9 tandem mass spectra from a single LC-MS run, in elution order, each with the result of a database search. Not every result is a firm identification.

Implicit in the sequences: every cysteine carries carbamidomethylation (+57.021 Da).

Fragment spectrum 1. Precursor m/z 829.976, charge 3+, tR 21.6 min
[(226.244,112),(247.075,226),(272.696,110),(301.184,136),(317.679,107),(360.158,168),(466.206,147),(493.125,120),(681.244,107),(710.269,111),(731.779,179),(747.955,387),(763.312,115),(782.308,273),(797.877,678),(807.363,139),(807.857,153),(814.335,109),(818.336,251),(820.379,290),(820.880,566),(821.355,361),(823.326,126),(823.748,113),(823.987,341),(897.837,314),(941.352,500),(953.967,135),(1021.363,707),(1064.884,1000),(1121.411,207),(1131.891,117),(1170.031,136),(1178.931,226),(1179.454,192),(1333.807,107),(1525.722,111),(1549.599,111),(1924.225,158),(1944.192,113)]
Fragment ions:
  731.779 y(13)^2
  782.308 y(14)^2
  897.837 y(16)^2
  941.352 y(17)^2
  1021.363 y(18)^2
  1064.884 y(19)^2
  747.955 y(20)^3
  1178.931 y(21)^2
  247.075 b(2)
  360.158 b(3)
Matches:
1) MDLSCSCATGGSCTCASSCKCK | very likely
Backbone bonds with an ion: 8 of 21

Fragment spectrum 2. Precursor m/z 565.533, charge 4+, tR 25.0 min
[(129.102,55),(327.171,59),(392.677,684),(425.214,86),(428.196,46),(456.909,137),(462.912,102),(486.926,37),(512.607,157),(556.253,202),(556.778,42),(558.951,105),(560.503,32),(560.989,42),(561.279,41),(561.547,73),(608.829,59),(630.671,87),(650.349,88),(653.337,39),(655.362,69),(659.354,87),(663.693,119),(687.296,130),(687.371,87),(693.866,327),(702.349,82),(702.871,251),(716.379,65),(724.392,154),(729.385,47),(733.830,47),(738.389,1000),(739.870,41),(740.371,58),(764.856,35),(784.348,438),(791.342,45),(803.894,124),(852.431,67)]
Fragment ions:
  425.214 y(3)
  556.253 y(4)
  687.296 y(5)
  784.348 y(6)
  392.677 y(6)^2
  428.196 y(7)^2
  803.894 y(15)^2
  702.349 y(20)^3
  653.337 b(7)
  327.171 b(7)^2
  608.829 b(13)^2
  659.354 b(14)^2
  702.871 b(15)^2
  738.389 b(16)^2
  852.431 b(18)^2
  650.349 b(14)-18^2
  693.866 b(15)-18^2
  729.385 b(16)-18^2
  561.279 parent-17^4
Matches:
1) GPGRPSTPARAPATSAPMMYSR | very likely
Backbone bonds with an ion: 9 of 21

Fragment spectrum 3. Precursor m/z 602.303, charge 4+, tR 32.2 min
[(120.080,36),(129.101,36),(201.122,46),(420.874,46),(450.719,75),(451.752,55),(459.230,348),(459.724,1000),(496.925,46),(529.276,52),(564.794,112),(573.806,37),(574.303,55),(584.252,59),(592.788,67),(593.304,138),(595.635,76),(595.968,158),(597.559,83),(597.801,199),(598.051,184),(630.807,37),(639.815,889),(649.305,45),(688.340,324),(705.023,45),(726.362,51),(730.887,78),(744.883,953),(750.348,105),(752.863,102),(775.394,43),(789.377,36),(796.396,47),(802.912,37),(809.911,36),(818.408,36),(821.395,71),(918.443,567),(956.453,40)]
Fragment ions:
  649.305 y(5)
  750.348 y(6)
  821.395 y(7)
  918.443 y(8)
  459.724 y(8)^2
  564.794 y(10)^2
  705.023 y(20)^3
  451.752 b(8)^2
  639.815 b(12)^2
  688.340 b(13)^2
  459.230 b(13)^3
  744.883 b(14)^2
  496.925 b(14)^3
  529.276 b(15)^3
  450.719 y(8)-18^2
  630.807 b(12)-18^2
  597.801 parent-18^4
  598.051 parent-17^4
  120.080 imm. F
Matches:
1) HRPPGPLFSSSDPLPATSYHSR | very likely
Backbone bonds with an ion: 8 of 21

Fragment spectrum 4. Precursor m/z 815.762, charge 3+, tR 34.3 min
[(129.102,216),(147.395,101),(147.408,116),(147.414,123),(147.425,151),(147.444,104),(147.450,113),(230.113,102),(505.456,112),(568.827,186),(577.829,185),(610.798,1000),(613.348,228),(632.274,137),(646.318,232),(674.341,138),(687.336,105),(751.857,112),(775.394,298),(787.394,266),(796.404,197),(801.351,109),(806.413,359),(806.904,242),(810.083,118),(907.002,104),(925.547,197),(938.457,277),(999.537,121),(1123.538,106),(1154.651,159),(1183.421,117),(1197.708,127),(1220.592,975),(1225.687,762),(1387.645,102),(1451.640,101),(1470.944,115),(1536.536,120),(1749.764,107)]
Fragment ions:
  674.341 y(6)
  775.394 y(7)
  938.457 y(8)
  1123.538 y(10)
  1220.592 y(11)
  610.798 y(11)^2
  646.318 y(12)^2
  925.547 b(8)
  1154.651 b(10)
  577.829 b(10)^2
  1225.687 b(11)
  613.348 b(11)^2
  568.827 b(10)-18^2
  810.083 parent-17^3
  230.113 internal-TQ
Matches:
1) LLVQRSEVTQAPGQYTVDVEGR | very likely
Backbone bonds with an ion: 7 of 21

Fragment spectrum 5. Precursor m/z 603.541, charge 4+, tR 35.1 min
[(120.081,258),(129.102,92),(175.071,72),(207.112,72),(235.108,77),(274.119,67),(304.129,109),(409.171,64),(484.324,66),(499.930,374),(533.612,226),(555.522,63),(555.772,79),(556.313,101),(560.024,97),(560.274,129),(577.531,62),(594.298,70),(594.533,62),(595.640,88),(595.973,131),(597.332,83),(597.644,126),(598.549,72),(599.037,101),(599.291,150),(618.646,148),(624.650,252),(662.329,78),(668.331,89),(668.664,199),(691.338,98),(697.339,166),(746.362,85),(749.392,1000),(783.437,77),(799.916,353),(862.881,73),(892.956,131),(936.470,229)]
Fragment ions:
  749.392 y(14)^2
  499.930 y(14)^3
  799.916 y(15)^2
  533.612 y(15)^3
  892.956 y(16)^2
  595.640 y(16)^3
  936.470 y(17)^2
  624.650 y(17)^3
  668.331 y(18)^3
  697.339 y(19)^3
  560.024 y(20)^4
  175.071 b(2)
  409.171 b(4)
  304.129 b(3)-18
  599.037 parent-18^4
  207.112 internal-SF-28
  235.108 internal-SF
  274.119 internal-SW
  120.081 imm. F
  560.274 y(20)^4+i
  595.973 y(16)^3+i
  599.291 parent-18^4+i
  668.664 y(18)^3+i
Matches:
1) SSFSMSWTPSVEHSSGTARTLR | very likely
Backbone bonds with an ion: 7 of 21

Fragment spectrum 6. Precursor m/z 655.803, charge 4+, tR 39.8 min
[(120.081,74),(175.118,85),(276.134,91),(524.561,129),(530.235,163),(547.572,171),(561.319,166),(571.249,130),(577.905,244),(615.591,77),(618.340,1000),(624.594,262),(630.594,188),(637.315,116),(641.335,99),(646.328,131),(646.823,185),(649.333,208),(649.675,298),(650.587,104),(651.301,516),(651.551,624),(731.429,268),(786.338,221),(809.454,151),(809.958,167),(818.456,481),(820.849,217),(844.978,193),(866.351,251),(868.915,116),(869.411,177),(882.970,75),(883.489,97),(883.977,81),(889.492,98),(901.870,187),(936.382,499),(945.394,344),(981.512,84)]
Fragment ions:
  175.118 y(1)
  561.319 y(4)
  618.340 y(5)
  731.429 y(6)
  818.456 y(7)
  889.492 y(8)
  786.338 b(13)^2
  524.561 b(13)^3
  866.351 b(14)^2
  577.905 b(14)^3
  901.870 b(15)^2
  945.394 b(16)^2
  630.594 b(16)^3
  936.382 b(16)-18^2
  651.301 parent-18^4
  651.551 parent-17^4
Matches:
1) TMWHQDKEGLCGQCASLGCLLR | very likely
Backbone bonds with an ion: 7 of 21

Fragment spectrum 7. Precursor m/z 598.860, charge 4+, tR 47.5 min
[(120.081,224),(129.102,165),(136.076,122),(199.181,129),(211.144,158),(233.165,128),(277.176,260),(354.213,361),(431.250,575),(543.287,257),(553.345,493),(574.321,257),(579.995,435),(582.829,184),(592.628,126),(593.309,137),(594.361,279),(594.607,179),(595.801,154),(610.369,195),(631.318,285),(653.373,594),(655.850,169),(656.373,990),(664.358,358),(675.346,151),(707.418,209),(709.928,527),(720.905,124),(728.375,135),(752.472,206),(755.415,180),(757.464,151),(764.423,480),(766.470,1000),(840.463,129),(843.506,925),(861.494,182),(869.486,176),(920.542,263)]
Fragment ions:
  553.345 y(5)
  277.176 y(5)^2
  610.369 y(6)
  707.418 y(7)
  354.213 y(7)^2
  861.494 y(9)
  431.250 y(9)^2
  709.928 b(12)^2
  766.470 b(13)^2
  843.506 b(15)^2
  920.542 b(17)^2
  757.464 b(13)-18^2
  594.361 parent-18^4
  594.607 parent-17^4
  211.144 internal-LP
Matches:
1) ELVELRVRPVLNLPGPGPALPR | toss-up

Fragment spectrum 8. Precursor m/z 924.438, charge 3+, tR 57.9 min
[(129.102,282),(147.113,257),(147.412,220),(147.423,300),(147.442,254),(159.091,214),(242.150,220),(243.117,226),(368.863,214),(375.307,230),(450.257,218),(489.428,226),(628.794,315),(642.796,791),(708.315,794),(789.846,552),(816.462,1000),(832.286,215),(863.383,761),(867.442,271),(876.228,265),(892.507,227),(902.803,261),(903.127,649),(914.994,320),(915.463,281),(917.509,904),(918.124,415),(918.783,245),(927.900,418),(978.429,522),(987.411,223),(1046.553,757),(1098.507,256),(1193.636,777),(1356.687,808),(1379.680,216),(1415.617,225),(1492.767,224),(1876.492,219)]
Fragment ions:
  147.113 y(1)
  816.462 y(7)
  917.509 y(8)
  1046.553 y(9)
  1193.636 y(10)
  1356.687 y(11)
  1098.507 b(9)
  642.796 b(10)^2
  1415.617 b(11)
  708.315 b(11)^2
  789.846 b(12)^2
  863.383 b(13)^2
  927.900 b(14)^2
  978.429 b(15)^2
  129.102 y(1)-18
  450.257 y(8)-18^2
  242.150 internal-IQ
  159.091 imm. W
Matches:
1) KNHPDFMIDWMYFETPLSIQMK | very likely
Backbone bonds with an ion: 8 of 21

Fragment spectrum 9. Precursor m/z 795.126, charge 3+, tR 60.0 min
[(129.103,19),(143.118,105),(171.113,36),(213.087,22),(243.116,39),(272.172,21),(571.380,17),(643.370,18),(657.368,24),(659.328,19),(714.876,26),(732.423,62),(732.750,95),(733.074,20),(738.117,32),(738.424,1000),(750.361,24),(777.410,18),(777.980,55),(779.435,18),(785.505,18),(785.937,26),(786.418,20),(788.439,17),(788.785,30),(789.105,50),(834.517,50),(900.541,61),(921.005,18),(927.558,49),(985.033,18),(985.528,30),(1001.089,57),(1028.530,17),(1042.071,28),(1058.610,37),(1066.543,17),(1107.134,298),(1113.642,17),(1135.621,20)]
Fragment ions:
  571.380 y(5)
  785.505 y(7)
  900.541 y(8)
  1113.642 y(10)
  777.980 y(14)^2
  834.517 y(15)^2
  927.558 y(16)^2
  1001.089 y(17)^2
  1058.610 y(18)^2
  1107.134 y(19)^2
  738.424 y(19)^3
  171.113 b(2)
  129.103 y(1)-18
  143.118 a(2)
Matches:
1) GIPDFWLTVLKNVDTLTPLIK | near certain
Backbone bonds with an ion: 10 of 20

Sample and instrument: Sample details: run type: standard. Ion dissociation was performed by HCD. Origin: chemical peptide synthesis.